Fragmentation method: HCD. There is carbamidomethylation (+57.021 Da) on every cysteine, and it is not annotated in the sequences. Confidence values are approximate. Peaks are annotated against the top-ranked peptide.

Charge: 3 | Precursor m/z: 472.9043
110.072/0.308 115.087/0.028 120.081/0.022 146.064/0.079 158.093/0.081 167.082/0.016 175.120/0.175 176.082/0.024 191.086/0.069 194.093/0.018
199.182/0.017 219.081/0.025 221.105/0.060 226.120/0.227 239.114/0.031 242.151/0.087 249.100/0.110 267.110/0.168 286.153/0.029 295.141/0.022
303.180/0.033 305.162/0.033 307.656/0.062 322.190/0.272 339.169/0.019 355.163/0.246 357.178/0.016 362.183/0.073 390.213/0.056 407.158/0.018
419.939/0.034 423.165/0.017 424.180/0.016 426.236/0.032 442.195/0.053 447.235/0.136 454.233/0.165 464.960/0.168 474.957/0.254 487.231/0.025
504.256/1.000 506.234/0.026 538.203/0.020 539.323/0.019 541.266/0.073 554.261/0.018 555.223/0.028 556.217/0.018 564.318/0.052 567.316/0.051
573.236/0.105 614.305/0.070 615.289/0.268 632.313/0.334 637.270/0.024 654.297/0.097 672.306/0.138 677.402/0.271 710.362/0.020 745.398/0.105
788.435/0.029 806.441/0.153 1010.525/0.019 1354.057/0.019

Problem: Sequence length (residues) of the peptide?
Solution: It contains 13 residues.

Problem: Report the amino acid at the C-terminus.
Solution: Arginine (R).

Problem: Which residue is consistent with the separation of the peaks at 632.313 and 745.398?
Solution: Here the gap is 113.085, a match for leucine or isoleucine (L/I) with its residue mass of 113.084.

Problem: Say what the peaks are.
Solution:
175.12: y1 +R
303.18: y2 +Q
390.21: y3 +S
447.24: y4 +G
504.26: y5 +G
632.31: y6 +Q
745.40: y7 +L
219.08: b2 +MS
573.24: b5 +PQE
672.31: b6 +V
158.09: y1-NH3
286.15: y2-NH3
487.23: y5-NH3
614.31: y6-H2O
615.29: y6-NH3
307.66: y6-H2O 2+
555.22: b5-H2O
556.22: b5-NH3
654.30: b6-H2O
191.09: a2
226.12: PQ internal
242.15: LQ internal
339.17: QEV-H2O internal
355.16: PQE internal
357.18: QEV internal
442.20: SPQE internal
454.23: PQEV internal
567.32: PQEVL internal

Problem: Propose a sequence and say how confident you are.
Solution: MSPQEVLQGGSQR
Reliability: confident, 99%